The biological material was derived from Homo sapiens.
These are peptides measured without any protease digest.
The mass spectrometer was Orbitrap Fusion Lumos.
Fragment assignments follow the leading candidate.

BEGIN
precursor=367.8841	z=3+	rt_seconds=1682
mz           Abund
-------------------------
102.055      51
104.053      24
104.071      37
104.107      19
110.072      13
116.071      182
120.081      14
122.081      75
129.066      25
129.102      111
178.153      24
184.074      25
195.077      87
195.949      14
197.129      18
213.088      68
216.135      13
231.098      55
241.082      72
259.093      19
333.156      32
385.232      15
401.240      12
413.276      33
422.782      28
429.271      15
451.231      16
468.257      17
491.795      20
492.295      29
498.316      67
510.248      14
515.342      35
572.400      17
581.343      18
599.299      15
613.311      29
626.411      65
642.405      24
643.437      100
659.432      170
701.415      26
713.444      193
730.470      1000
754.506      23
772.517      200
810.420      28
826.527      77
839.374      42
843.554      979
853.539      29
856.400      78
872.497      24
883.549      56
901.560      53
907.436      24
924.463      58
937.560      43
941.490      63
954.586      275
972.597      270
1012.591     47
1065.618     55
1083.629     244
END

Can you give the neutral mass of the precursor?
The value is 1100.630 Da, the product of (m/z − 1.00728) and 3.

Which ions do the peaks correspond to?
102.06 a1, 216.14 int. SK, 231.10 a2, 241.08 b2-18, 259.09 b2, 385.23 y3-17, 413.28 y7-18(2+), 498.32 y4-17, 515.34 y4, 626.41 y5-17, 643.44 y5, 713.44 y6-17, 730.47 y6, 826.53 y7-17, 843.55 y7, 954.59 y8-18, 972.60 y8, 1012.59 b8

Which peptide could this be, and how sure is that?
EELSKLRRA [99%]

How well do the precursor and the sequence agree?
A theoretical m/z of 367.8840 puts the error at +0.2 ppm.

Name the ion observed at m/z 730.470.
Ion: y6. m/z: 730.470. Corresponds to the last 6 residues (SKLRRA), charge 1+.

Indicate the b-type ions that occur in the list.
b2 and b8.

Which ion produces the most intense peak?
m/z: 730.470 | Ion: y6 | Description: the last 6 residues (SKLRRA), charge 1+